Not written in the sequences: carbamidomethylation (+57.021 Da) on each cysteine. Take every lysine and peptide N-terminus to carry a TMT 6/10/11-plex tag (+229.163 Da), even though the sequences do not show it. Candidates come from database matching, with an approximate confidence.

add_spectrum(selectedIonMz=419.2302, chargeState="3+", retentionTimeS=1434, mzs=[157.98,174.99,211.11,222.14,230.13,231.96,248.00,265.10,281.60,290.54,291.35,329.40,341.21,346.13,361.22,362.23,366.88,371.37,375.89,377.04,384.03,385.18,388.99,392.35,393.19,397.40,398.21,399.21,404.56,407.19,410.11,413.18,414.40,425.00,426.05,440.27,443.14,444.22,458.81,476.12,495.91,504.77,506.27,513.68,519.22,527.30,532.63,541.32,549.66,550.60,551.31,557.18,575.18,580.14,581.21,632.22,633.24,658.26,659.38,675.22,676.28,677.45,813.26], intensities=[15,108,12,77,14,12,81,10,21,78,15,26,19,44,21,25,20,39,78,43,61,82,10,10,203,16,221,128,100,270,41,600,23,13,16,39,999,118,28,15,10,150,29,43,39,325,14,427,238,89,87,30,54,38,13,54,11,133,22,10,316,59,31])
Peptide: FPTTHPNGR
ID confidence: 99%
PTMs: only the fixed ones; Molecular formula: C53[13C]4H87N16[15N]O15; Mass error: +1.2 ppm; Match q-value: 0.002; Measured neutral mass: 1254.669 Da
Fragment matches:
| m/z | ion |
|---|---|
| 174.99 | y1 |
| 346.13 | y3 |
| 443.14 | y4 |
| 580.14 | y5 |
| 290.54 | y5^2 |
| 440.27 | y8^2 |
| 575.18 | b3 |
| 676.28 | b4 |
| 813.26 | b5 |
| 407.19 | b5^2 |
| 541.32 | b8^2 |
| 557.18 | b3-H2O |
| 658.26 | b4-H2O |
| 398.21 | b5-H2O^2 |
| 413.18 | precursor-H2O^3 |
| 444.22 | y4+i |
| 581.21 | y5+i |
| 659.38 | b4-H2O+i |
| 677.45 | b4+i |

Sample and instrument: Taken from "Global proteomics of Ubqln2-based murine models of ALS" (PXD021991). The study covers Homo sapiens and Mus musculus. Recorded for this sample: material: hippocampus; tmt channels: Ubqln2 knockout and wild type littermates mixed; method: TMT10-plex SPS-MS3, Orbitrap Fusion; fraction: 10. The proteins had been digested by trypsin. The spectra were recorded with CID fragmentation. Fragment masses are of low resolution, good to about 0.5 m/z.